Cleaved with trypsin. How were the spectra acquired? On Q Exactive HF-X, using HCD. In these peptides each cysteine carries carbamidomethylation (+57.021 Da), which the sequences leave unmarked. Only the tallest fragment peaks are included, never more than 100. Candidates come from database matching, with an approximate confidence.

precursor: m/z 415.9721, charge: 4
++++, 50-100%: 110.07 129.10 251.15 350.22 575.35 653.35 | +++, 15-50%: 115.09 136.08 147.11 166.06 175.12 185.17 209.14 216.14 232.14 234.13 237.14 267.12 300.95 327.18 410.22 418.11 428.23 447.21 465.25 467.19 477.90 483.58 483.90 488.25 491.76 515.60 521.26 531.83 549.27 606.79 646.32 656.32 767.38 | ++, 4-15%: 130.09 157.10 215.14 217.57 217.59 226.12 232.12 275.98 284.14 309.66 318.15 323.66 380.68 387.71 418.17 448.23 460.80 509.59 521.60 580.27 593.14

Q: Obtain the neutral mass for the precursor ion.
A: The m/z less the proton mass (1.00728), all multiplied by 4, is 1659.859 Da.

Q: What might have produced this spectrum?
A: VIHVN[Deamidated]DSKNPQGSHK
Conf.: confident, 98%
Could also be: none

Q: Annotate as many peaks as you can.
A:
147.11	y1 +K
428.23	y4 +GSH
653.35	y6 +PQ
327.18	y6²⁺
767.38	y7 +N
448.23	y8²⁺ +K
491.76	y9²⁺ +S
549.27	y10²⁺ +D
606.79	y11²⁺ +N[Deamidated]
656.32	y12²⁺ +V
483.58	y13³⁺ +H
521.26	y14³⁺ +I
350.22	b3 +VIH
129.10	y1-H2O
130.09	y1-NH3
410.22	y4-H2O
216.14	b4-H2O²⁺
185.17	a2
465.25	IHVN[Deamidated] internal
467.19	HVN[Deamidated]D internal
110.07	immonium H

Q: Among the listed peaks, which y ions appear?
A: y1, y4, y6, y7, y8, y9, y10, y11, y12, y13 and y14.